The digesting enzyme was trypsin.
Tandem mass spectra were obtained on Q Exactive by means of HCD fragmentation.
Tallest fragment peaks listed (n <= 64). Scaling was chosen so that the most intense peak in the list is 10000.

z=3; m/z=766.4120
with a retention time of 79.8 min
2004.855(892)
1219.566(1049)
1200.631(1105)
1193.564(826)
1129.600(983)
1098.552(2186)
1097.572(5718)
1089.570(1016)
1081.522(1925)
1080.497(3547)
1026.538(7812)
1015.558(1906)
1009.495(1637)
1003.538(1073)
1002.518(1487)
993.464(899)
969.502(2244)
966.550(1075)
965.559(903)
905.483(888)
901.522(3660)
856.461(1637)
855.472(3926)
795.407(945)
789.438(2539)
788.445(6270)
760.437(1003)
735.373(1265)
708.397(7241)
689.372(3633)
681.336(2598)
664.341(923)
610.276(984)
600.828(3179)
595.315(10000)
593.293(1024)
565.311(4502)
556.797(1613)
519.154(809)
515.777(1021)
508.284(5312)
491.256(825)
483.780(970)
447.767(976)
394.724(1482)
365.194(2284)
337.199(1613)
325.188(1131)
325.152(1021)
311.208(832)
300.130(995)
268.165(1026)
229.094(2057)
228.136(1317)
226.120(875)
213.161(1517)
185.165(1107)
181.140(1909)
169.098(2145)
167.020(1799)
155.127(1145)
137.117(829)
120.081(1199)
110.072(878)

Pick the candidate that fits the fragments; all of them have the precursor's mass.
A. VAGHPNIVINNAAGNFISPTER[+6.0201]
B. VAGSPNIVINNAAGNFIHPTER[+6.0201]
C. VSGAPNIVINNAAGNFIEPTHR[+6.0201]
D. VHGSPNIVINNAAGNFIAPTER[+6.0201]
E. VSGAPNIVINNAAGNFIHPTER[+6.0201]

Which one? A, VAGHPNIVINNAAGNFISPTER[+6.0201]. A count of matched b and y ions gives 20 for A, 5 for B, 3 for C, 3 for D and 4 for E.

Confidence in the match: 99%
Labelled peaks: y1 (181.140), y4 (508.284), y5 (595.315), y6 (708.397), y7 (855.472), y8 (969.502), y9 (1026.538), y10 (1097.572), b3 (228.136), b4 (365.194), b7 (689.372), b8 (788.445), b8^2+ (394.724), b9 (901.522), b10 (1015.558), b11 (1129.600), b11^2+ (565.311), b12 (1200.631), b12^2+ (600.828), b16^2+ (795.407), y4-17 (491.256), y9-17 (1009.495), b11-17^2+ (556.797), a4 (337.199), internal-IV-28 (185.165), internal-IV (213.161), internal-NN (229.094), internal-NNA (300.130), internal-PNI (325.188), imm H (110.072), imm F (120.081)